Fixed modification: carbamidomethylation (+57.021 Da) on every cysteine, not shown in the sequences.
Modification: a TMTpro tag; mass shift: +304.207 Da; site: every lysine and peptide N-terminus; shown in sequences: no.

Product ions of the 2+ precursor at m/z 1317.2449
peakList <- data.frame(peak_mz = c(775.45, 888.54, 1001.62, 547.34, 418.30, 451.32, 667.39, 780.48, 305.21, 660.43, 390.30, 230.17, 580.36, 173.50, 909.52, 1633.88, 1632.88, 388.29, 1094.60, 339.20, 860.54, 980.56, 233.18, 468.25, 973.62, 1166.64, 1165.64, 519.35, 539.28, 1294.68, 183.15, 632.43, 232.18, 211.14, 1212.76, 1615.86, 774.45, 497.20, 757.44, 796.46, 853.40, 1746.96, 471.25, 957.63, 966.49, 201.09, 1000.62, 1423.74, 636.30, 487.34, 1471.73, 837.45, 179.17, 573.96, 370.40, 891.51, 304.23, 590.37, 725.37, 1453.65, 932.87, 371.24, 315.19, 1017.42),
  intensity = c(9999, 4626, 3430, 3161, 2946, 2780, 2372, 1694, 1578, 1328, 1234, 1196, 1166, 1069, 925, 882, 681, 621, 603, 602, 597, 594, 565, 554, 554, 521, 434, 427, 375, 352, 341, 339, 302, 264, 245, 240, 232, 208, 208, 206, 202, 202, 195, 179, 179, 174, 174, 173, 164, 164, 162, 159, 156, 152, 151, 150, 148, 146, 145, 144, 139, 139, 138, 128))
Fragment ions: y1 +K at 451.32; y2 +E at 580.36; y3 +S at 667.39; y4 +L at 780.48; y5 +E at 909.52; y6 +A at 980.56; y7 +N at 1094.60; y8 +A at 1165.64; y9 +E at 1294.68; y12 +PLQ at 1632.88; b1 +L at 418.30; b2 +E at 547.34; b3 +L at 660.43; b4 +D at 775.45; b5 +I at 888.54; b6 +L at 1001.62; y5-H2O at 891.51; y12-NH3 at 1615.86; b4-H2O at 757.44; a1 at 390.30; a2 at 519.35; a3 at 632.43; a5 at 860.54; a6 at 973.62; internal LP-CO at 183.15; internal EA at 201.09; internal LP at 211.14; internal PLQ at 339.20; internal PLQE at 468.25; internal ELDI at 471.25; internal PLQEA at 539.28; intact tag at 305.21; y8 isotope at 1166.64; y12 isotope at 1633.88
Proposed peptide: LELDILPLQEANAELSEK
Chance of being right: 0.99
Modified residues: only the fixed ones | Precursor error: -2.6 ppm | Matched intensity: 85% | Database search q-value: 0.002 | Neutral mass: 2632.475 Da

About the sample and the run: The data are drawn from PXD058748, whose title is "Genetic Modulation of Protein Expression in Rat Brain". Origin (species): Rattus norvegicus. Conditions of this sample: material: whole brain. Digestion was done with trypsin. Data were collected with HCD fragmentation on Orbitrap Fusion.